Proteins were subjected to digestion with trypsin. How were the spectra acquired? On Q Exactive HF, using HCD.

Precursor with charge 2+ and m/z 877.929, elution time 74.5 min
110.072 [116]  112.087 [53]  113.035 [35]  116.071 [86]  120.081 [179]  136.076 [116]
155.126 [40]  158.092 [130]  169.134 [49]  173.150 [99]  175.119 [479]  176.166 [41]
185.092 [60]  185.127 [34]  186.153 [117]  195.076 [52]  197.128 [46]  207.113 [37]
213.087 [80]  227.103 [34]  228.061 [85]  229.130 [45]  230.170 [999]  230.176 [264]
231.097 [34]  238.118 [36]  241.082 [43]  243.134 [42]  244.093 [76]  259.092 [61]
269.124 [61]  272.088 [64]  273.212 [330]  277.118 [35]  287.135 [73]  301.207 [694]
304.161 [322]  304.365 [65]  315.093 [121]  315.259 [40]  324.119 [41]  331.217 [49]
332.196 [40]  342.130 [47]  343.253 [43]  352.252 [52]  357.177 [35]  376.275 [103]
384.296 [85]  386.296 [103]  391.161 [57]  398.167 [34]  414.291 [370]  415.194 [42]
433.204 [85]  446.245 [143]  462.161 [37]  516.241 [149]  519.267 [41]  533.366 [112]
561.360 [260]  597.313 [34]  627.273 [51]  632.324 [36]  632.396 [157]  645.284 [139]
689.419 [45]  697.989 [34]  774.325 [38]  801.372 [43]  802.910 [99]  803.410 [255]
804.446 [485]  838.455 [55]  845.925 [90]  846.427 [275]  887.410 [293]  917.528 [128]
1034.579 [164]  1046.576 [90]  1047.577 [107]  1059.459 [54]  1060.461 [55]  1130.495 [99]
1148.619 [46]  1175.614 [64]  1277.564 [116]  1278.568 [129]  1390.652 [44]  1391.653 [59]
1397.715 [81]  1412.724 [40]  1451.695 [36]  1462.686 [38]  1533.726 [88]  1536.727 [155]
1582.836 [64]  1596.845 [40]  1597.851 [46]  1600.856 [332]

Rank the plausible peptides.
#1 [TMT6plex]-ALFAGDIEEM[Oxidation]EER | 0.99

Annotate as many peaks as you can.
175.119,y1
304.161,y2
433.204,y3
301.207,b1
414.291,b2
561.360,b3
632.396,b4
689.419,b5
804.446,b6
917.528,b7
1046.576,b8
1175.614,b9
1451.695,b11
158.092,y1-NH3
287.135,y2-NH3
415.194,y3-H2O
516.241,y4-CH4SO
645.284,y5-CH4SO
774.325,y6-CH4SO
887.410,y7-CH4SO
1059.459,y9-CH4SO
1130.495,y10-CH4SO
1277.564,y11-CH4SO
1390.652,y12-CH4SO
273.212,a1
386.296,a2
533.366,a3
845.925,precursor-CH4SO++
244.093,int AGD
332.196,int LFA
357.177,int AGDI
391.161,int FAGD
112.087,immonium R-NH3
120.081,immonium F
230.170,tag ion
1047.577,b8 isotope
1060.461,y9-CH4SO isotope
1278.568,y11-CH4SO isotope
1391.653,y12-CH4SO isotope

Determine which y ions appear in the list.
y1, y2 and y3.

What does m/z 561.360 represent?
At m/z 561.360: b3, corresponding to the first 3 residues (ALF), charge 1+.